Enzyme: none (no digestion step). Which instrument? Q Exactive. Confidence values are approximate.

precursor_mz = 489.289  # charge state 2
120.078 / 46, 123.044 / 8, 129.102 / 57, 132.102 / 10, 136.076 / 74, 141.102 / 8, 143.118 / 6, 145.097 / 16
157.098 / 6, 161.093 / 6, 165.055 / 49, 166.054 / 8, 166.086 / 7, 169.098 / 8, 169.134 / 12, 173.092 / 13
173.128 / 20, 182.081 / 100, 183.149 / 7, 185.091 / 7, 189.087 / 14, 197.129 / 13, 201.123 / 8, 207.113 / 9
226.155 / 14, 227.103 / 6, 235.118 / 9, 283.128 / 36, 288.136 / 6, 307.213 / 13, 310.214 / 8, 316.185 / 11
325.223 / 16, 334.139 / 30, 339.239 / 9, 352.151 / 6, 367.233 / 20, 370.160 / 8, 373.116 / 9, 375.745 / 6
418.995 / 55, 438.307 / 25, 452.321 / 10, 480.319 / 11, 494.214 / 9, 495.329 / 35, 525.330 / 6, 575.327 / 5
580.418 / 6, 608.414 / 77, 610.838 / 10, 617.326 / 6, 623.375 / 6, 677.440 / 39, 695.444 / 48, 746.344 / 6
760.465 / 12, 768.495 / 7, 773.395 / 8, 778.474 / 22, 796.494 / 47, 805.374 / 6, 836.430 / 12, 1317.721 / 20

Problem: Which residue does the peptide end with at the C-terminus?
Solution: Y (tyrosine).

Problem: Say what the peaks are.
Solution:
182.081 y1
283.128 y2
370.160 y3
226.155 b2
325.223 b3
438.307 b4
495.329 b5
608.414 b6
695.444 b7
796.494 b8
352.151 y3-H2O
307.213 b3-H2O
677.440 b7-H2O
580.418 a6
768.495 a8
161.093 internal-ST-CO
169.134 internal-PV-CO
173.128 internal-IS-CO
189.087 internal-ST
197.129 internal-PV
201.123 internal-IS
310.214 internal-PVI
367.233 internal-PVIG
480.319 internal-PVIGI
136.076 imm. Y

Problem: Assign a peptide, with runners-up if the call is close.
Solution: KPVIGISTY, very strong

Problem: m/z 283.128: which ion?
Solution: m/z 283.128 is assigned as y2, that is, the last 2 residues (TY), charge 1+.

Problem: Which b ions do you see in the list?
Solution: b2, b3, b4, b5, b6, b7 and b8.